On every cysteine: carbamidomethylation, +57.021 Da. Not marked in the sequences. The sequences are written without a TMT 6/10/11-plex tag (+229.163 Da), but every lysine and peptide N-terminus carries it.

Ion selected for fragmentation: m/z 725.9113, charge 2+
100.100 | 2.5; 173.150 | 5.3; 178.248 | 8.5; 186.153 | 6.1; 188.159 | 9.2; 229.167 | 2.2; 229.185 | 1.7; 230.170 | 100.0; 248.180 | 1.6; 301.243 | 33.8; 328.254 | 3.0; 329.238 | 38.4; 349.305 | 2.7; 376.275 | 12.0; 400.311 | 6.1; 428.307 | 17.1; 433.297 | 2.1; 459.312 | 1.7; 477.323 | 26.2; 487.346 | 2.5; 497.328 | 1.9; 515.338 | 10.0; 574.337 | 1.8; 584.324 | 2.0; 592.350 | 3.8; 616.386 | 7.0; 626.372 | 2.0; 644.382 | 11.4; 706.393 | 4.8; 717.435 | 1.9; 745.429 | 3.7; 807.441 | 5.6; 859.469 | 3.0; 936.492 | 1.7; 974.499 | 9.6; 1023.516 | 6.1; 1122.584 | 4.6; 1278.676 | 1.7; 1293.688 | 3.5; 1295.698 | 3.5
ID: VVSETNDTK
Estimated probability: 99%
Lower-ranked matches: nothing close
Formula: C56[13C]8H109N13[15N]2O22 | Calculated monoisotopic mass: 1449.8081 Da | Intensity explained: 85% | Backbone bonds with an ion: 8 of 8 | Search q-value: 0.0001 | Organism: Homo sapiens | Precursor neutral mass: 1449.808 Da | Order taken from the database: none
Explained peaks: 230.17 is tag ion, 301.24 is a1, 329.24 is b1, 376.28 is y1, 400.31 is a2, 428.31 is b2, 459.31 is y2-18, 477.32 is y2, 487.35 is a3, 497.33 is b3-18, 515.34 is b3, 574.34 is y3-18, 592.35 is y3, 616.39 is a4, 626.37 is b4-18, 644.38 is b4, 706.39 is y4, 717.44 is a5, 745.43 is b5, 807.44 is y5, 859.47 is b6, 974.50 is b7, 1023.52 is y7, 1122.58 is y8

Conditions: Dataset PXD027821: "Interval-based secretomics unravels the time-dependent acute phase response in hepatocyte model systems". Sample source (organism): Homo sapiens. The study measures time-resolved protein secretion of the hepatocyte cell lines HepG2 and HepaRG after acute-phase stimulation with IL1b or IL6, using short serum-free collection windows over several days. It also tests ADAM and matrix metalloprotease inhibitors, such as TAPI-0, for their effect on cell surface shedding. Samples were multiplexed with TMT labels. Experimental condition: material: secretome (cell culture supernatant). Digestion protease: trypsin. Instrument used: Q Exactive.